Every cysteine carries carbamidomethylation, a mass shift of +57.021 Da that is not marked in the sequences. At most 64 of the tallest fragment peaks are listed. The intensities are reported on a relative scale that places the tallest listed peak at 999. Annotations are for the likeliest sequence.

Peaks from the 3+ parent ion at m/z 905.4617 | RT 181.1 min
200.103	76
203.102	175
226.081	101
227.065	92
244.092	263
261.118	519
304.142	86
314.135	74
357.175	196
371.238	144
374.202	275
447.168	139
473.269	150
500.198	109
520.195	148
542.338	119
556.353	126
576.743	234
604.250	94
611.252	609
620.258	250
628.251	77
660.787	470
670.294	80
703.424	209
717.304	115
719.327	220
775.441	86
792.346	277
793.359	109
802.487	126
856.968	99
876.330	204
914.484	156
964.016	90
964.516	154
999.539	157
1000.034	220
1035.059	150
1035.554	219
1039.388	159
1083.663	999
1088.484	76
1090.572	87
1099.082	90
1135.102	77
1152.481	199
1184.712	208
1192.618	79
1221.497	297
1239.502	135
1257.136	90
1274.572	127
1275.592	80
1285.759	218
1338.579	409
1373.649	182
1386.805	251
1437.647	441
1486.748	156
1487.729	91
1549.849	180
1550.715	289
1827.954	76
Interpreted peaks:
y10 1083.663
y13 1386.805
y18++ isotope 1000.034
y19++ isotope 1035.554
y12 1285.759
y6 703.424
y11 1184.712
int(AAVD) 357.175
y14 1549.849
b2 203.102
y18++ 999.539
y16++ 914.484
y17++ isotope 964.516
y19++ 1035.059
y3 371.238
b4 447.168
y7 802.487
y5 556.353
y10++ 542.338
b7 717.304
b5-H2O 500.198
y15++ 856.968
y20++ 1099.082
y17++ 964.016
y20-NH3++ 1090.572
y14++ 775.441
b6-H2O 628.251
y16 1827.954
b3-H2O 314.135
Sequence: TTEDAQAAVDYYTTTPALVFGKPVR
Match confidence: very high
Modified residues: none; Theoretical neutral mass: 2713.3599 Da; Precursor error: +1.2 ppm; Intensity explained: 41%; Order taken from the database: E3-D4, P16-L18, G21-K22, P23-R25

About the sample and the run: Sample organism: Homo sapiens. Sample conditions: strain: K562; treatment: none (nuclear proteome); extract: nuclear extract, FASP digest; method: label-free, UPS2 spike-in. Fragment ions were generated by HCD.